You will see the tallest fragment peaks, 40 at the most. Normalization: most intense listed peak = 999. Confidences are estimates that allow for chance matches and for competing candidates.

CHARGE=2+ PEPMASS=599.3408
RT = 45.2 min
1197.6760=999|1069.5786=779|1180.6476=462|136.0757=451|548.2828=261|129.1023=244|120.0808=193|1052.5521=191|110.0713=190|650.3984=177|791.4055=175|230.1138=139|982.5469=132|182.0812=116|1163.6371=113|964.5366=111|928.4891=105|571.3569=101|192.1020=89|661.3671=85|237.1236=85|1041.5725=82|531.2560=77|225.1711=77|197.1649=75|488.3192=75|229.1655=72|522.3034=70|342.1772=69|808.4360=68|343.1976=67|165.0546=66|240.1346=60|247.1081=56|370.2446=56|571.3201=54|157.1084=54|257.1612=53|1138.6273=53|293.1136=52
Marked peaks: F immonium at 120.0808, y1-H2O at 129.1023, Y immonium at 136.0757, b4-NH3 at 531.2560, b4 at 548.2828, y5 at 650.3984, b5 at 661.3671, b6-NH3 at 791.4055, b6 at 808.4360, y7 at 928.4891, b7 at 964.5366, y8 at 1041.5725, prec at 1197.6760
Candidates, best first:
1. RIYDIFRSK [99%]
Modifications: none
Formula: C55H88N16O14
Share of listed intensity explained: 47%
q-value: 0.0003
Protein's organism: Homo sapiens
Neutral mass: 1196.667 Da
Stretches of unproven order: Y3-D4, S8-K9

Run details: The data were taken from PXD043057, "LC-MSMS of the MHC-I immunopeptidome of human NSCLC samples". The sample comes from Homo sapiens. Conditions of this sample: material: lung tumor tissue; clinical group: non-small cell lung carcinoma; extract: MHC class I immunoprecipitation (W6/32), eluted peptides. No enzymatic digestion preceded the measurement of these peptides. Instrument: orbitrap.